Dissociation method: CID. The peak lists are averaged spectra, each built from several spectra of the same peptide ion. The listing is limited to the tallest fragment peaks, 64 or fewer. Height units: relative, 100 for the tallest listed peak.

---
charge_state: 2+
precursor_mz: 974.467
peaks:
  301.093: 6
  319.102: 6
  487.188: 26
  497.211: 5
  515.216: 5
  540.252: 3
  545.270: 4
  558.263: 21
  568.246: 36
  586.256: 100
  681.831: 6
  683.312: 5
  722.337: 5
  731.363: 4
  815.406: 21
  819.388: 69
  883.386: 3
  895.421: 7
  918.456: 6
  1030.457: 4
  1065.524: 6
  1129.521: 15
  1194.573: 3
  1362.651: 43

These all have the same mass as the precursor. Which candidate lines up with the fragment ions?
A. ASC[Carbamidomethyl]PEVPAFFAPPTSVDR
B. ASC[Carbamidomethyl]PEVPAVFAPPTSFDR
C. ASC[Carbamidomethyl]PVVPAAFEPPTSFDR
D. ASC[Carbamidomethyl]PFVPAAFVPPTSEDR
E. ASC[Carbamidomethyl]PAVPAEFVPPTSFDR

E
Ion matches (b and y): 3 for A, 6 for B, 7 for C, 3 for D and 17 for E.

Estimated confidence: very strong, 99%
Explained peaks:
301.093 → b3-H2O
319.102 → b3
487.188 → b5
558.263 → a6
568.246 → b6-H2O
586.256 → b6
681.831 → y12^2
683.312 → b7
722.337 → y6
731.363 → y13^2
815.406 → y15^2
819.388 → y7
883.386 → b9
895.421 → y16^2
918.456 → y8
1030.457 → b10
1065.524 → y9
1129.521 → b11
1194.573 → y10
1362.651 → y12